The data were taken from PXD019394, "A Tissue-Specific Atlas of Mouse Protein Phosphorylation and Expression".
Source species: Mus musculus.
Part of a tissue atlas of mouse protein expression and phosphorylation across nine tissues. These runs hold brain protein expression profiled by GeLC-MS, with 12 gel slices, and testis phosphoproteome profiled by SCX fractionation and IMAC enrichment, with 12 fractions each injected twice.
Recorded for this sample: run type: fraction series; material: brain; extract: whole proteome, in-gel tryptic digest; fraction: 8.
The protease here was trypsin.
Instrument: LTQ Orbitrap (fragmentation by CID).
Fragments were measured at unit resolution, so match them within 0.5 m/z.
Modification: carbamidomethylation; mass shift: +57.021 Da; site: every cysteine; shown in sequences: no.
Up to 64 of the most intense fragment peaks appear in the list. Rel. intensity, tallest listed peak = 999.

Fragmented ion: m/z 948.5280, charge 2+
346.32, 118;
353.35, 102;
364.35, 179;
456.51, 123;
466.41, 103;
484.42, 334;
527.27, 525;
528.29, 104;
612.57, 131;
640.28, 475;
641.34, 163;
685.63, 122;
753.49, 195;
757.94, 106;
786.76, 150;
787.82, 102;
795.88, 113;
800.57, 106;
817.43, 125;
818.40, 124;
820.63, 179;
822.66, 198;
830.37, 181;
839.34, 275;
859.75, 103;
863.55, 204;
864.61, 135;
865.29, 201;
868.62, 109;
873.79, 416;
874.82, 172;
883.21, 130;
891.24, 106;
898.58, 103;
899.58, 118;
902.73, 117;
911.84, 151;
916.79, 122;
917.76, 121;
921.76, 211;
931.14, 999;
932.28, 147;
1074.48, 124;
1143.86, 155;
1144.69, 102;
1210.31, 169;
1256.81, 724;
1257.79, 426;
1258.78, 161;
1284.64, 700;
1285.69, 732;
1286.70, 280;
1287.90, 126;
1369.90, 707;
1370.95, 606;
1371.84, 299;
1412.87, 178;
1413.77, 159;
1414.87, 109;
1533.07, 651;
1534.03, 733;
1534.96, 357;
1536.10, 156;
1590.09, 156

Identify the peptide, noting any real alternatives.
  GLSLLKPLGTYILYGSSN	confident, 99%

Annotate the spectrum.
- 353.35: b4-H2O
- 364.35: y4
- 466.41: b5-H2O
- 484.42: b5
- 527.27: y5
- 528.29: y5 13C
- 612.57: b6
- 640.28: y6
- 641.34: y6 13C
- 685.63: b13²⁺
- 753.49: y7
- 822.66: b8
- 863.55: y16²⁺
- 898.58: y8-H2O
- 899.58: y8-NH3
- 1074.48: y10
- 1143.86: b11
- 1144.69: b11 13C
- 1256.81: b12
- 1257.79: b12 13C
- 1284.64: y12
- 1369.90: b13
- 1370.95: b13 13C
- 1412.87: y13
- 1413.77: y13 13C
- 1533.07: b14
- 1534.03: b14 13C
- 1590.09: b15